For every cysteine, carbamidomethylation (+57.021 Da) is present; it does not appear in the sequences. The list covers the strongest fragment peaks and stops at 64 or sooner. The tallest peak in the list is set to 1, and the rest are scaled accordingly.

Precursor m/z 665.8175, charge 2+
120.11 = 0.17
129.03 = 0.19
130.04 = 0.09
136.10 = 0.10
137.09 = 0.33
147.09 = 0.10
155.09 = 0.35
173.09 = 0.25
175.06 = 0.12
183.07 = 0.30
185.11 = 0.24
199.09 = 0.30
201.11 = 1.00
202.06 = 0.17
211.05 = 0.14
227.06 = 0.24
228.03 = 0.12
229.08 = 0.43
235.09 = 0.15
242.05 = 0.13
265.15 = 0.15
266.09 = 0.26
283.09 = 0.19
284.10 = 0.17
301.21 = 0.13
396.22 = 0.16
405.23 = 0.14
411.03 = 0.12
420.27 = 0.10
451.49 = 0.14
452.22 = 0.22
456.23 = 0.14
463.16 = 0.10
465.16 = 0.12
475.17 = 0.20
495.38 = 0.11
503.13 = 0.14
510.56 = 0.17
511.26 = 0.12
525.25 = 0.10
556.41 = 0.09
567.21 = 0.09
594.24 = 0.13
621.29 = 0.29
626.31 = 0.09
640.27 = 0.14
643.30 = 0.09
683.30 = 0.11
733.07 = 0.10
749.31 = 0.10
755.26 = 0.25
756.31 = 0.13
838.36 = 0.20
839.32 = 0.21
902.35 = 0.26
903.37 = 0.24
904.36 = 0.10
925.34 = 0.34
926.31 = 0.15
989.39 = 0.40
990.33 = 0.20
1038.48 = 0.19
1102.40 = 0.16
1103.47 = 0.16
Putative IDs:
* EVLSM(ox)DDEIQK(+8) (firm)
Formula: C48[13C]6H91N11[15N]2O23S; Calculated monoisotopic mass: 1329.6213 Da; Precursor mass error: -0.7 ppm; Intensity explained: 39%; Organism: Homo sapiens; Neutral mass: 1329.620 Da; Stretches of unproven order: E1-V2
Assigned peaks: {"201.11": "a2", "229.08": "b2", "989.39": "y8", "155.09": "y1", "137.09": "y1-H2O", "266.09": "y2-NH3", "902.35": "y7", "755.26": "y6", "990.33": "y8 iso1", "283.09": "y2", "396.22": "y3", "1102.40": "y9", "265.15": "y2-H2O", "640.27": "y5", "211.05": "b2-H2O", "756.31": "y6 iso1", "495.38": "y8++", "525.25": "y4"}

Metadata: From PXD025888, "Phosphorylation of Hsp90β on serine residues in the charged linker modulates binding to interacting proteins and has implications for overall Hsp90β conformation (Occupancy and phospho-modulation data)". The specimen is from Homo sapiens. The spectra were recorded on Orbitrap Fusion. The fragment scans are low resolution (about ±0.5 m/z).